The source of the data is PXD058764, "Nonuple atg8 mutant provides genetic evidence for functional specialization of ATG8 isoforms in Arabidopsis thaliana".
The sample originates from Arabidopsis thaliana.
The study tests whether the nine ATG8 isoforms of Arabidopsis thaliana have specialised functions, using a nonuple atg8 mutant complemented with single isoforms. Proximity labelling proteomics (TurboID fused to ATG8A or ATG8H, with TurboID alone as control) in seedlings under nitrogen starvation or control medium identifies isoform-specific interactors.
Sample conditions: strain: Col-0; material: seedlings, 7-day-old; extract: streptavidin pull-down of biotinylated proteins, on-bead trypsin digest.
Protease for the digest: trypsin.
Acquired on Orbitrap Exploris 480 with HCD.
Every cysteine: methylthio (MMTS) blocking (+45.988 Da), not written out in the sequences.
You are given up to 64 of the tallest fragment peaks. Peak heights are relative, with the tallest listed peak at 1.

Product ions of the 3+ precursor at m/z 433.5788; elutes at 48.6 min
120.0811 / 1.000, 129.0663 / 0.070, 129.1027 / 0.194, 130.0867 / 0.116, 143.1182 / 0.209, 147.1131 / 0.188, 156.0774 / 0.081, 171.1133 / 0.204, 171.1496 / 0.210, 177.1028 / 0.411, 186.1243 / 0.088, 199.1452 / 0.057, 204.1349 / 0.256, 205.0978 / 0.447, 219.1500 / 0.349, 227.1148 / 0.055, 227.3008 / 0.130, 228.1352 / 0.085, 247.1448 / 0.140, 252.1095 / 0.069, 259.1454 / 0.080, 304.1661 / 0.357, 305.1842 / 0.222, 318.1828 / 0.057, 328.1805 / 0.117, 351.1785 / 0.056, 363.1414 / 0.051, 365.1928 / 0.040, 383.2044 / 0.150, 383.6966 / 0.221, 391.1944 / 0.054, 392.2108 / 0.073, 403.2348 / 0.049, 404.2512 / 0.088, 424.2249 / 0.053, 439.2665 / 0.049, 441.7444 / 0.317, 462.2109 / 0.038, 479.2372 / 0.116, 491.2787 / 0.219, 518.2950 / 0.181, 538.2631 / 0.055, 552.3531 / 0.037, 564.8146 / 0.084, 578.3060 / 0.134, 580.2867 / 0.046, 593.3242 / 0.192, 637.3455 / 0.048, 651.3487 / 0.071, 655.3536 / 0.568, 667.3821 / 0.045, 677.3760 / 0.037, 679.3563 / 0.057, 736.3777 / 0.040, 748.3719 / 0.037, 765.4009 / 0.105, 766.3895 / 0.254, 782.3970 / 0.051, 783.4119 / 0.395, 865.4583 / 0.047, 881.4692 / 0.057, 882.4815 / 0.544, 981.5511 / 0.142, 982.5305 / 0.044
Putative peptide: LGFVVQHNVTGK (confident, 99%)
Modified residues: none; Formula: C59H95N17O16; Intensity explained: 86%; Bonds covered: 11 of 11; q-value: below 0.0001; Neutral mass: 1297.715 Da; Peptide ends: one end was not made by the enzyme; Order not fixed by the main ion series: none
Identified fragments:
120.08	Imm-F
655.35	y6+
882.48	y8+
205.10	int. GF
177.10	int. GF-CO
783.41	y7+
304.17	int. GFV
219.15	int. FV-CO
441.74	y8++
204.13	y2+
766.39	y7-NH3+
305.18	y3+
383.70	y7-NH3++
491.28	y9++
171.15	int. VV-CO
143.12	a2+
171.11	b2+
129.10	y1-H2O+
593.32	y11++
147.11	y1+
518.30	y5+
383.20	y7-H2O++
981.55	y9+
247.14	int. FV
328.18	y6++
130.09	y1-NH3+
479.24	int. VQHN
765.40	y7-H2O+
186.12	y2-H2O+
404.25	y4+
228.14	int. VQ
564.81	y10++
392.21	y7++
252.11	int. HN
318.18	b3+
199.15	int. VV
351.18	int. HNV
403.23	int. GFVV
637.35	y6-H2O+
865.46	y8-NH3+
365.19	int. VQH